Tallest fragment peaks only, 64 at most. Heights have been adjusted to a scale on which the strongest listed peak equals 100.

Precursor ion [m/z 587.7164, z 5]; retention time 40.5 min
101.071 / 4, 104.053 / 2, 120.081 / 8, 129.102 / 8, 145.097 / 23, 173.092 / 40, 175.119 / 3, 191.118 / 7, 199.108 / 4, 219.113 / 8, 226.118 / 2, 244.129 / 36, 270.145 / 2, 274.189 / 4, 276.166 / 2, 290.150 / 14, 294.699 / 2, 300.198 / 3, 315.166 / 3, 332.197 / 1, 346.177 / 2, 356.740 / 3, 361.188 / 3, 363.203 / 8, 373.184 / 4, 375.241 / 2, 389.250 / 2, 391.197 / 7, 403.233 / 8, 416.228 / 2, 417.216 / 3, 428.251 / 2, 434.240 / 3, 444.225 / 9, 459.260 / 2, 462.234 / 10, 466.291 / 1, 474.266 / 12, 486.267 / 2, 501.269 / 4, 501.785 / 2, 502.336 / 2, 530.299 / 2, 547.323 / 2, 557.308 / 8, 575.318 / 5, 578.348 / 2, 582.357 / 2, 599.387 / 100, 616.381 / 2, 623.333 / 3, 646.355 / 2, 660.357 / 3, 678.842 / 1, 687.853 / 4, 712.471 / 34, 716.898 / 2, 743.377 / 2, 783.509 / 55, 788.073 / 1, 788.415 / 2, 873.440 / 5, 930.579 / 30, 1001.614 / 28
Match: LKNLFMEDKSIIQEMIKGQDVAEVR
Reliability: good
Mods: none
Formula: C128H216N34O40S2
Mass error: +3.5 ppm
Backbone bonds with an ion: 12 of 24
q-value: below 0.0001
Protein match: GreA/GreB family elongation factor (Amuc_0531, B2UNZ9)
Protein positions: 386-410
Taxon: Akkermansia muciniphila
Precursor neutral mass: 2933.546 Da
Residues the ladder does not order: L1-F5, M6-I11, M15-I16, G18-D20
Peak identities: 175.12 y1; 274.19 y2; 403.23 y3; 474.27 y4; 873.44 y8; 501.27 y9^2+; 623.33 y11^2+; 687.85 y12^2+; 616.38 b5; 660.36 b11^2+; 716.90 b12^2+; 788.07 b20^3+; 678.84 y12-18^2+; 743.38 y13-17^2+; 101.07 immonium Q; 104.05 immonium M; 120.08 immonium F; 788.42 b20^3+ isotope
Probable second peptide in the scan: TAAFALPLLTR/2 at m/z 587.35, with 173.09 b2; 244.13 b3; 276.17 y2; 389.25 y3; 391.20 b4; 462.23 b5; 502.34 y4; 575.32 b6; 599.39 y5; 712.47 y6; 783.51 y7; 930.58 y8; 1001.61 y9

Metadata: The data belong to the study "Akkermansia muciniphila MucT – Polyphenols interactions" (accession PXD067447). The biological material was derived from Akkermansia muciniphila ATCC BAA-835. Experimental condition: strain: MucT (ATCC BAA-835); material: cells; medium: basal medium; treatment: vehicle control; time: 12 h. The protease here was trypsin. Data were collected with HCD fragmentation on Orbitrap Exploris 480.